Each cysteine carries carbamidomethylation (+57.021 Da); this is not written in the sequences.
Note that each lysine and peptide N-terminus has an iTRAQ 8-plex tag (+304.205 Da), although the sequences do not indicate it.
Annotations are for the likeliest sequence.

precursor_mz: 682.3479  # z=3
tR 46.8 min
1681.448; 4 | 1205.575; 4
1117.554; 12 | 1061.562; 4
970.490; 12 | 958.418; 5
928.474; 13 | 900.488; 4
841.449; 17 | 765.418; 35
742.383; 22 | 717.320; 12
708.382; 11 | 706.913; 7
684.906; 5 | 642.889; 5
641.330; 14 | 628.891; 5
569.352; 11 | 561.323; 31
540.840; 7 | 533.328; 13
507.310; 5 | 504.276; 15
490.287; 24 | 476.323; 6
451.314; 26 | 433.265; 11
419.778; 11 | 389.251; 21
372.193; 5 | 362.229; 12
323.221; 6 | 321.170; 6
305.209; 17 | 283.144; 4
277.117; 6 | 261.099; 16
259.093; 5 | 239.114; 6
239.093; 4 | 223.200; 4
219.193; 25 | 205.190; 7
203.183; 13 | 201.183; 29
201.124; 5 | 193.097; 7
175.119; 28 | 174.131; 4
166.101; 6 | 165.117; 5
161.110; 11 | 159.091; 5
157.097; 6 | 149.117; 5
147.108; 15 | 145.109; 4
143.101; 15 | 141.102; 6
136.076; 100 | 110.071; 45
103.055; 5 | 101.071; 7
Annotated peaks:
136.076 Y immonium
110.071 H immonium
765.418 b6
561.323 b4
175.119 y1
490.287 b3
742.383 y6
389.251 y3
305.209 whole tag
841.449 y7
504.276 y4
641.330 y5
928.474 b7
533.328 a4
1117.554 y9
970.490 y8
362.229 b1
433.265 b2
708.382 b5
321.170 y5 2+
239.114 int TH
277.117 int FE
201.124 int VT
900.488 a7
Suggested sequence: GAGAFGYFEVTHDITR, almost certain
Monoisotopic mass: 2044.0321 Da; Intensity explained: 59%; Backbone bonds with an ion: 14 of 15; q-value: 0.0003; Observed mass: 2044.022 Da; Order not shown by the fragments: I14-T15

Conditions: Peptides were generated by digestion with trypsin. Source instrument: Q Exactive.